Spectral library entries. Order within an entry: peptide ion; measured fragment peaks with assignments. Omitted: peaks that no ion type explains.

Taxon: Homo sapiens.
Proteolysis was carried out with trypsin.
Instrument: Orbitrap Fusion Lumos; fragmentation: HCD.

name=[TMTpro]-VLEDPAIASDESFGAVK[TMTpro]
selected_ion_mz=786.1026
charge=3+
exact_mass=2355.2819
#Mass|I(rel)|label
120.08|17|immonium F
245.08|8|int(ED)
305.21|15|intact tag
314.10|8|int(SDE-H2O)
332.11|7|int(SDE)
404.28|17|b1
451.32|100|y1
517.37|13|b2
550.39|49|y2
621.43|21|y3
646.41|15|b3
678.45|43|y4
761.44|75|b4
825.52|12|y5
912.55|13|y6
929.53|91|b6
1041.60|4|y7
1042.61|35|b7
1113.65|20|b8
Chance of being right: 0.99

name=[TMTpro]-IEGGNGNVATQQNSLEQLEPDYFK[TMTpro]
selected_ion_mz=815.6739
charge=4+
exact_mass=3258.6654
#Mass|I(rel)|label
120.08|5|immonium F
136.08|9|immonium Y
185.09|9|int(PD-CO)
213.09|32|int(PD)
230.11|5|int(TQ)
240.10|8|int(EQ-H2O)
242.15|5|int(QL)
243.13|7|int(LE)
257.12|3|int(QQ)
258.11|6|int(EQ)
305.21|6|intact tag
353.18|5|int(LEQ-H2O)
371.19|9|int(LEQ)
376.15|15|int(PDY)
418.30|25|b1
451.32|61|y1
487.27|30|y5++
547.34|18|b2
598.39|55|y2
604.36|8|b3
661.38|10|b4
761.45|31|y3
775.43|12|b5
832.45|13|b6
876.48|17|y4
929.46|5|b7-NH3
946.49|50|b7
955.52|4|y5-H2O
973.53|100|y5
1017.56|4|a8
1028.53|3|b8-NH3
1045.56|32|b8
1084.56|6|y6-H2O
1099.57|5|b9-NH3
1102.57|10|y6
1116.60|31|b9
1215.66|5|y7
1217.64|12|b10
1327.69|5|b11-H2O
1345.70|9|b11
1473.76|5|b12
Chance of being right: 0.99